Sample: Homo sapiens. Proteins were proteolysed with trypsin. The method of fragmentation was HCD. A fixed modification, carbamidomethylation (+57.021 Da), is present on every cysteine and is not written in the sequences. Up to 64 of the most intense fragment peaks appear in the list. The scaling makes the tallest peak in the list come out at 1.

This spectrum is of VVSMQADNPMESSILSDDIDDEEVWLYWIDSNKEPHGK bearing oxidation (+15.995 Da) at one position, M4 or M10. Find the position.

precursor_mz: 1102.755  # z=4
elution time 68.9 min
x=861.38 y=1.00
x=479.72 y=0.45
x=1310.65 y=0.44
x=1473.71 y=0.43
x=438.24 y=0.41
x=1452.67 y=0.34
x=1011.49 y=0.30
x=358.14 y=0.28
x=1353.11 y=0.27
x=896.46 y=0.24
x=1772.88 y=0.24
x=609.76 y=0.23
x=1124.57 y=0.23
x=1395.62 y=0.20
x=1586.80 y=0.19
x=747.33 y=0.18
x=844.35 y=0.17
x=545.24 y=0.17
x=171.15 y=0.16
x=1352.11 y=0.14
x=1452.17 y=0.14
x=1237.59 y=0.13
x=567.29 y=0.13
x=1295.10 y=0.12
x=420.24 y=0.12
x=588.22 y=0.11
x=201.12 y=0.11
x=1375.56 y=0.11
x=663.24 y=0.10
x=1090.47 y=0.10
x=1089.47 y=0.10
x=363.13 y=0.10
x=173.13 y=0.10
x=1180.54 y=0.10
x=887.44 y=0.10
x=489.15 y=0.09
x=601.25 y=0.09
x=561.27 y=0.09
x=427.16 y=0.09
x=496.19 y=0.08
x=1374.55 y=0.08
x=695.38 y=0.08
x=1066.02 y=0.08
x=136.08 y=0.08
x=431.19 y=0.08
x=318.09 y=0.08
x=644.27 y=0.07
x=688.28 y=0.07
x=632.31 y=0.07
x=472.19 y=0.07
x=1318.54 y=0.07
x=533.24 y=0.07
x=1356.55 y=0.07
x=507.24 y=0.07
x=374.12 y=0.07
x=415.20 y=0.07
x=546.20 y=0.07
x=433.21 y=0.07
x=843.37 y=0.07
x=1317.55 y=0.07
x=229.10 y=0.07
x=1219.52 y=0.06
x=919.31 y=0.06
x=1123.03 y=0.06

Take b5 at 561.27, b7 at 747.33 and b8 at 861.38: this evidence fits M4 and not M10. The site is M4: VVSM[+15.9949]QADNPMESSILSDDIDDEEVWLYWIDSNKEPHGK.

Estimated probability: 0.99
Marked peaks: {"b8": 861.38, "y11": 1310.65, "y12": 1473.71, "y4": 438.24, "y24²⁺+i": 1452.67, "y9": 1011.49, "internal PME": 358.14, "y8": 896.46, "y14": 1772.88, "y10": 1124.57, "y23²⁺": 1395.62, "y13": 1586.80, "b7": 747.33, "b8-NH3": 844.35, "a2": 171.15, "y22²⁺": 1352.11, "y24²⁺": 1452.17, "y5": 567.29, "y4-H2O": 420.24, "internal SI": 201.12, "b13-NH3": 1375.56, "b10+i": 1090.47, "b10": 1089.47, "internal SM[+15.9949]Q": 363.13, "internal SI-CO": 173.13, "y19²⁺": 1180.54, "internal DDEE": 489.15, "b5": 561.27, "b13-H2O": 1374.55, "y6": 695.38, "Imm-Y": 136.08, "internal SDD": 318.09, "b6": 632.31, "internal NPME": 472.19, "internal DEE": 374.12, "b4-H2O": 415.20, "b4": 433.21, "b8-H2O": 843.37, "internal PM": 229.10, "y18²⁺": 1123.03}